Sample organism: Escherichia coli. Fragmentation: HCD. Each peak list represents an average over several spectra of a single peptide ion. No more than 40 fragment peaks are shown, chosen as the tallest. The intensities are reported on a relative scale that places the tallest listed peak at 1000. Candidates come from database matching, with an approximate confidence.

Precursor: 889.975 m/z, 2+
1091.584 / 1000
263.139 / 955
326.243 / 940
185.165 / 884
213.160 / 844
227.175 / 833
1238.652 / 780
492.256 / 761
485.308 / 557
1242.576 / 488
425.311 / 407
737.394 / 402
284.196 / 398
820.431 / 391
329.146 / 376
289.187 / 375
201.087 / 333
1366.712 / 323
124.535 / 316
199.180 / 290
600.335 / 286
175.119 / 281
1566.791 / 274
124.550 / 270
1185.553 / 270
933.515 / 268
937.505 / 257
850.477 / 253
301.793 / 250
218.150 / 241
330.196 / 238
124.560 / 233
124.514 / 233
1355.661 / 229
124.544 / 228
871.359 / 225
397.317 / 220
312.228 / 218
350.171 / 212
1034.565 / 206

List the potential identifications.
VIAEQFGTLNTLYPGR, probability 0.99

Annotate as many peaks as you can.
- y1, 175.119
- a2, 185.165
- b2, 213.160
- b3, 284.196
- int(AEQ), 329.146
- y4, 492.256
- y7, 820.431
- y8, 933.515
- y9, 1034.565
- y10, 1091.584
- y11, 1238.652
- y12, 1366.712
- y14, 1566.791

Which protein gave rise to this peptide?
Luciferase-like monooxygenase (yhbW, P0ADV5), residues 90 to 105.

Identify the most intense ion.
The annotation at m/z 1091.584 is y10, which stands for the last 10 residues (GTLNTLYPGR), charge 1+.